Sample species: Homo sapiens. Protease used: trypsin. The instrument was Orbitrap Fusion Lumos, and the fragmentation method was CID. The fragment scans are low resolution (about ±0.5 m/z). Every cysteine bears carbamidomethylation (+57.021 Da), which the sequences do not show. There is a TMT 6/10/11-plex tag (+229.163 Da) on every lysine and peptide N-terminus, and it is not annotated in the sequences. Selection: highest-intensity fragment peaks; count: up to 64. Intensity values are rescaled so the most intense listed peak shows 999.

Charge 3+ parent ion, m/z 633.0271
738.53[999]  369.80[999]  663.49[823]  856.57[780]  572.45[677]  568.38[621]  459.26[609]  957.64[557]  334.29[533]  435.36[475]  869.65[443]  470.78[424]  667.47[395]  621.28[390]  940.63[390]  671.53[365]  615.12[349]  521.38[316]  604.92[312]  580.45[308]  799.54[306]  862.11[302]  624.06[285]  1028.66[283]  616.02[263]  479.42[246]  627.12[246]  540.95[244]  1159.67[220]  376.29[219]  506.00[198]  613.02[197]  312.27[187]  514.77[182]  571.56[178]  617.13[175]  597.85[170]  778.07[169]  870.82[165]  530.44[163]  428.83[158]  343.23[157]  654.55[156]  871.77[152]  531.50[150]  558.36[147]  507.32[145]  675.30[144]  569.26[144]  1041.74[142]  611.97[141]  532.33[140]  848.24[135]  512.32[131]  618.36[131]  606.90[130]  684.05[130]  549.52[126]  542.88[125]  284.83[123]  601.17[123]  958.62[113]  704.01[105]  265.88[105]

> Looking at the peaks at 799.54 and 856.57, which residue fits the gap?
Delta = 57.03; match: glycine (G) (residue mass 57.02).

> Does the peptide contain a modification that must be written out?
Negative.

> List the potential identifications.
1. LPQVAMATGQVLFHR (prob. 0.99)

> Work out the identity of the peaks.
b(5): 738.53
b(11)++: 663.49
y(7): 856.57
y(4): 572.45
b(3): 568.38
y(3): 459.26
y(8): 957.64
b(6): 869.65
b(7)++: 470.78
b(4): 667.47
b(7): 940.63
y(5): 671.53
b(8)++: 521.38
b(10)-H2O++: 604.92
y(10)++: 580.45
y(6): 799.54
b(14)++: 862.11
y(9): 1028.66
y(8)++: 479.42
parent-H2O+++: 627.12
b(9)-H2O++: 540.95
y(10): 1159.67
y(9)-H2O++: 506.00
y(2): 312.27
y(9)++: 514.77
y(10)-H2O++: 571.56
y(14)++: 778.07
b(6) iso1: 870.82
y(7)++: 428.83
b(3) iso1: 569.26
b(8): 1041.74
y(8) iso1: 958.62

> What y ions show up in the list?
y2, y3, y4, y5, y6, y7, y8, y9, y10 and y14.